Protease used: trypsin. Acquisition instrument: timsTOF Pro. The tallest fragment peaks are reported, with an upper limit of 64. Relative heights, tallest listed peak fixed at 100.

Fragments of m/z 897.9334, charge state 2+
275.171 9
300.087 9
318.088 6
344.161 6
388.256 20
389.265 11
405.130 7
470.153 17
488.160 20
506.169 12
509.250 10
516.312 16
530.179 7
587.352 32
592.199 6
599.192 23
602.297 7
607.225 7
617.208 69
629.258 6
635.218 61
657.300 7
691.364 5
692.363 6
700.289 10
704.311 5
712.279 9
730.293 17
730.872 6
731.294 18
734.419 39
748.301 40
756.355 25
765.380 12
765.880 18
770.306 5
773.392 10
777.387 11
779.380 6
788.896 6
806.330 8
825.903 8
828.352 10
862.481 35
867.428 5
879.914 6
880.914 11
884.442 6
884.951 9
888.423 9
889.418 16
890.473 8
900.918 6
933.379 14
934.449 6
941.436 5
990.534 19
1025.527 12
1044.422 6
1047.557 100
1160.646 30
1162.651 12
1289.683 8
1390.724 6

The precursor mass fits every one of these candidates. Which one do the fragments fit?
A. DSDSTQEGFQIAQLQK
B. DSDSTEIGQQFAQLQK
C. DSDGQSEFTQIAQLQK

Select B (DSDSTEIGQQFAQLQK).

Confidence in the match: secure
Identified fragments:
m/z 1047.557: y9
m/z 617.208: b6-H2O
m/z 635.218: b6
m/z 748.301: b7
m/z 734.419: y6
m/z 862.481: y7
m/z 587.352: y5
m/z 1160.646: y10
m/z 488.160: b5-H2O
m/z 388.256: y3
m/z 990.534: y8
m/z 730.293: b7-H2O
m/z 889.418: p-NH3 2+
m/z 516.312: y4
m/z 933.379: b9
m/z 506.169: b5
m/z 275.171: y2
m/z 300.087: b3-H2O
m/z 1289.683: y11
m/z 405.130: b4
m/z 318.088: b3
m/z 730.872: y13-NH3 2+
m/z 1044.422: b10-NH3
m/z 1390.724: y12